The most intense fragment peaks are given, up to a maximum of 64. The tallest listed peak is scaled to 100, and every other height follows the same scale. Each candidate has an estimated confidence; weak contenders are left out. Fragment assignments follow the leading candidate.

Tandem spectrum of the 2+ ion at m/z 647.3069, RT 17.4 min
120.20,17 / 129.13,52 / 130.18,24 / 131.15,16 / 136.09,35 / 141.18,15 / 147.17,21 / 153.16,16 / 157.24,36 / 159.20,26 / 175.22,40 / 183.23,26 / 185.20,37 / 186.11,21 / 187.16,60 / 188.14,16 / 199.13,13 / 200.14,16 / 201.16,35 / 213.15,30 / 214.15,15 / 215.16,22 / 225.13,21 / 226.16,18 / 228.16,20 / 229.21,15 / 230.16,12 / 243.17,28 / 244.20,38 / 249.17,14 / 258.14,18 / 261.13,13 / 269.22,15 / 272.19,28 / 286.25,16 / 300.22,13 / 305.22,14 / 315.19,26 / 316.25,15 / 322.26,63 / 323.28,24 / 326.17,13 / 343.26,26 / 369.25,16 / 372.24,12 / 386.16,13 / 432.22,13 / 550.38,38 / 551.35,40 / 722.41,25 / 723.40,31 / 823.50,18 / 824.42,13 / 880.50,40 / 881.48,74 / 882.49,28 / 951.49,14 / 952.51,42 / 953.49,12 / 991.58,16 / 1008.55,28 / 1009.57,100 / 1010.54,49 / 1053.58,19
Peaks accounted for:
* 175.22 = y1+ +R
* 322.26 = y2+ +F
* 550.38 = y4+ +VE
* 722.41 = y6+ +GD
* 823.50 = y7+ +T
* 880.50 = y8+ +G
* 951.49 = y9+ +A
* 1008.55 = y10+ +G
* 187.16 = b2+ +AD
* 286.25 = b3+ +V
* 343.26 = b4+ +G
* 157.24 = y1-H2O+
* 305.22 = y2-NH3+
* 159.20 = a2+
* 258.14 = a3+
* 315.19 = a4+
* 120.20 = F immonium
Putative IDs:
* ADVGAGTGDVEFR, 99%
Mods: none
Formula: C54H84N16O21
Calculated mass: 1292.5997 Da
Explained intensity: 30%
Bonds covered: 9 of 12
Protein match: 40S ribosomal protein S10 (409552, A0A7M7RBF6)
Residues: 138-150

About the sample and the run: Sample organism: Apis mellifera. The study maps the cell surface proteome (surfaceome) of honey bee hemocytes to catalogue proteins that mediate immune cell interactions. Hemocytes were shaved with trypsin to release surface peptides, which were analysed by shotgun proteomics alongside transcriptomics. The protein sample was treated with trypsin for digestion. Precursors were fragmented using HCD; instrument: Orbitrap Exploris 240. Low-resolution MS/MS; allow 0.5 m/z on fragment masses.